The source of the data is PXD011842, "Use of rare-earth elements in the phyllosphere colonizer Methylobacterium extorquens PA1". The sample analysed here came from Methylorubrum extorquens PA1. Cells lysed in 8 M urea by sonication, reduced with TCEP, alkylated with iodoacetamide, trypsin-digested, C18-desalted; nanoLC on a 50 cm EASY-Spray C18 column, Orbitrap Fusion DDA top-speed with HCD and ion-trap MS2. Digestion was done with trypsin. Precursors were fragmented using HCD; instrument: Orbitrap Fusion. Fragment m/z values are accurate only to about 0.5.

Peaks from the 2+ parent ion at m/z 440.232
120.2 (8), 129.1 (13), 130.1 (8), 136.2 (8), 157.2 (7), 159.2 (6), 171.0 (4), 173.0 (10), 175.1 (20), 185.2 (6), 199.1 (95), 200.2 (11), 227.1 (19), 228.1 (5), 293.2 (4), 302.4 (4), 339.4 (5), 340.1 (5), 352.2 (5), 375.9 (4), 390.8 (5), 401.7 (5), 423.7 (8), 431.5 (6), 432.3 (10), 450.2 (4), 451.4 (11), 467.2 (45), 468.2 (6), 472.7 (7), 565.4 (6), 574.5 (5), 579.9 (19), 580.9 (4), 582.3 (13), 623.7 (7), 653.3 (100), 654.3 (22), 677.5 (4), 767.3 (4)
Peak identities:
  175.1 y1 +R
  467.2 y3 +YE
  582.3 y4 +D
  653.3 y5 +A
  227.1 b2 +LI
  157.2 y1-18
  450.2 y3-17
  199.1 a2
  136.2 immonium Y
  468.2 y3 isotope
  654.3 y5 isotope
Sequences that fit:
- LIADYER (99%)
Modified residues: none | Formula: C39H62N10O13 | Matched intensity: 63% | Backbone bonds with an ion: 4 of 6